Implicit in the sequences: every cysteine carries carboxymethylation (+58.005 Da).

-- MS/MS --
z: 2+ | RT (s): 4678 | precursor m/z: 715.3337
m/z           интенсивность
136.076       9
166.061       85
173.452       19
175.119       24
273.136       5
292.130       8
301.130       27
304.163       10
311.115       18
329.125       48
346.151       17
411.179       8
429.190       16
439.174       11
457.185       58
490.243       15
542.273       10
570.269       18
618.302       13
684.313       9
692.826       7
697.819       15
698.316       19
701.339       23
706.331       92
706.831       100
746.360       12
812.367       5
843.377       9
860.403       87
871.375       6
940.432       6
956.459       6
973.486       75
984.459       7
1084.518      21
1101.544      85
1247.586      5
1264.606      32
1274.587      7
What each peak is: 175.12 is y1 +R, 304.16 is y2 +E, 490.24 is y3 +W, 618.30 is y4 +Q, 746.36 is y5 +Q, 860.40 is y6 +N, 973.49 is y7 +I, 1101.54 is y8 +Q, 1264.61 is y9 +Y, 166.06 is b1 +[+27.9949]-H, 329.13 is b2 +Y, 457.19 is b3 +Q, 570.27 is b4 +I, 684.31 is b5 +N, 812.37 is b6 +Q, 940.43 is b7 +Q, 843.38 is y6-NH3, 956.46 is y7-NH3, 1084.52 is y8-NH3, 542.27 is y8-H2O^2, 1247.59 is y9-NH3, 311.12 is b2-H2O, 439.17 is b3-H2O, 301.13 is a2, 429.19 is a3, 706.33 is precursor-H2O^2, 706.83 is precursor-NH3^2, 292.13 is int YQ, 136.08 is Imm-Y
Shortlist:
#1 [+27.9949]-HYQINQQWER: 0.90
Modified residues: formylation on the N-terminus | Elemental formula: C63H88N20O19 | Theoretical neutral mass: 1428.6535 Da | Precursor mass error: -0.4 ppm | Matched intensity: 87% | Measured neutral mass: 1428.653 Da | Residues whose order the peaks leave open: none

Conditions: organism=Mus musculus. The digest was prepared with trypsin. The instrument in this experiment was Orbitrap Fusion.